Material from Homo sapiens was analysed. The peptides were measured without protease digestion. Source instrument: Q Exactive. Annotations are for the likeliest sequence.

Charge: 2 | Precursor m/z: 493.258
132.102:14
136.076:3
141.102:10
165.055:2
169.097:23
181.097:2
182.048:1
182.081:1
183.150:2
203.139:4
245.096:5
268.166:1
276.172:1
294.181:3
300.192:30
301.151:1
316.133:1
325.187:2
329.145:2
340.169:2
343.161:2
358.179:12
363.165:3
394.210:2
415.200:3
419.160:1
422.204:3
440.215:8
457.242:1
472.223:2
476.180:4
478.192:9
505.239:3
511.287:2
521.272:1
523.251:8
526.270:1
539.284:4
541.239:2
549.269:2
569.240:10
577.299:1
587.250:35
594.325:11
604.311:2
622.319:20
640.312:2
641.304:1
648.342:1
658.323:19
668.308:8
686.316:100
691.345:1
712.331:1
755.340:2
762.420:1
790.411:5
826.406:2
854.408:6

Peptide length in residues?
10 amino acid residues.

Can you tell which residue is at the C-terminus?
That is leucine or isoleucine (L/I).

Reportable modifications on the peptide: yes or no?
Yes, this peptide has oxidation on M1.

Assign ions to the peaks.
y(1) +L	132.102
y(2) +A	203.139
y(3) +P	300.192
b(2) +M(+15.99)P	245.096
b(3) +I	358.179
b(4) +G	415.200
b(5) +G	472.223
b(6) +D	587.250
b(7) +V	686.316
b(9) +PA	854.408
b(2)-CH4SO	181.097
b(3)-CH4SO	294.181
b(3)-H2O	340.169
b(6)-CH4SO	523.251
b(6)-H2O	569.240
b(7)-CH4SO	622.319
b(7)-H2O	668.308
b(9)-CH4SO	790.411
a(7)	658.323
int PA-CO	141.102
int PA	169.097
int PIG	268.166
int PIGG	325.187
int GGDV	329.145
int IGGD	343.161
int PIGGD	440.215
int PIGGDV	539.284

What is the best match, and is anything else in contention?
M(+15.99)PIGGDVPAL (very strong)

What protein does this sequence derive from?
Utrophin (UTRN, P46939), residues 2586 to 2595.

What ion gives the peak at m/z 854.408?
Identity of m/z 854.408: b(9) - the first 9 residues (MPIGGDVPA), charge 1+.

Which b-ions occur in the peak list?
b2, b3, b4, b5, b6, b7 and b9.